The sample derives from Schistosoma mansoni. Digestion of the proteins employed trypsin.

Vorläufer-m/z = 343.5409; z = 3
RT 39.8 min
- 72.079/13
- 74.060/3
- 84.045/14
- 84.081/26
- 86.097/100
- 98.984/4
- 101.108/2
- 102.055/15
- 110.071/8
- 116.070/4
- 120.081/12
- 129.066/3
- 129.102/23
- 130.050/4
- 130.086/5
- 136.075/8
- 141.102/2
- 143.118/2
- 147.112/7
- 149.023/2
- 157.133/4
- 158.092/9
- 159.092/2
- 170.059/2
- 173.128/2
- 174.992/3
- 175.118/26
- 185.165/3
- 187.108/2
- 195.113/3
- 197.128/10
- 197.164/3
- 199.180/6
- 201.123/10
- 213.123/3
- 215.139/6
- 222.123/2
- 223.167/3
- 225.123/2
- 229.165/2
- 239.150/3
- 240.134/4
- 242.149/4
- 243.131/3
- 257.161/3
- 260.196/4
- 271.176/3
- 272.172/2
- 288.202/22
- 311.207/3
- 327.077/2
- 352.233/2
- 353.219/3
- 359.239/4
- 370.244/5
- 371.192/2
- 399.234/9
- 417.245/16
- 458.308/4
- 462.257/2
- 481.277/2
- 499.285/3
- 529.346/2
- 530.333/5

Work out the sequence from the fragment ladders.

The precursor sits at m/z 343.5409 with charge 3+, so the neutral mass is 1027.601 Da.

y series, read from the C-terminus, starting from water plus a proton (19.018):
y1 175.118: +156.100 = R
y2 288.202: +113.084 = L/I
y3 417.245: +129.043 = E
y4 530.333: +113.088 = L/I
Subtracting the last y ion from MH+: 498.28 = residues left unassigned

b-ion series, N-terminus onward, starting at 1.007 (a proton):
b2 257.161: +256.154 = a gap consistent with K + Q
b3 370.244: +113.083 = L/I
b4 499.285: +129.041 = E

Putting the steps together: (256.154 Da)LELELR. This is not a full sequence. I and L are not distinguished.

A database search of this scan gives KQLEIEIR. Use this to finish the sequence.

- KQ: calculated 256.154, observed 256.154
Its calculated mass is 1027.603 Da, and the precursor gives 1027.601.

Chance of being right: 99%
Matched peaks: 84.045 is immonium E-H2O, 84.081 is immonium K-NH3, 86.097 is immonium L/I, 101.108 is a1, 102.055 is immonium E, 120.081 is b2-H2O++, 158.092 is y1-NH3, 175.118 is y1, 215.139 is internal-LE-CO, 225.123 is internal-LE-H2O, 229.165 is a2, 239.150 is b2-H2O, 240.134 is b2-NH3, 242.149 is internal-QL, 243.131 is internal-LE, 257.161 is b2, 271.176 is y2-NH3, 288.202 is y2, 352.233 is b3-H2O, 353.219 is b3-NH3, 370.244 is b3, 371.192 is internal-QLE, 399.234 is y3-H2O, 417.245 is y3, 481.277 is b4-H2O, 499.285 is b4, 530.333 is y4